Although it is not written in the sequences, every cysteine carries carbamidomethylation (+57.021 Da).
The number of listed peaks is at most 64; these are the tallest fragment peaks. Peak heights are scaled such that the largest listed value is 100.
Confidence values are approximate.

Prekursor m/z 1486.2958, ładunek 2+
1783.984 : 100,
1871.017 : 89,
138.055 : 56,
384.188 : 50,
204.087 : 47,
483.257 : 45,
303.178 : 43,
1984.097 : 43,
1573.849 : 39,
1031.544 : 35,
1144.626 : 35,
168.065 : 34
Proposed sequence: SSMSPTANVLLSPLSVATALSALSLGAEQR
Confidence: low
Other contenders: none
Observed mass: 2970.577 Da
Peaks accounted for:
1783.984 : 100 (y18),
1871.017 : 89 (y19),
138.055 : 56 (?),
384.188 : 50 (int(PTAN)),
204.087 : 47 (?),
483.257 : 45 (int(PTANV)),
303.178 : 43 (y2),
1984.097 : 43 (y20),
1573.849 : 39 (y16),
1031.544 : 35 (y10),
1144.626 : 35 (y11),
168.065 : 34 (?)

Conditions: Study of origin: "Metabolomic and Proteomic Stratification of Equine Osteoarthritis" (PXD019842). The sample analysed here came from Equus caballus. The proteins had been digested by trypsin. For these measurements the instrument was Q Exactive.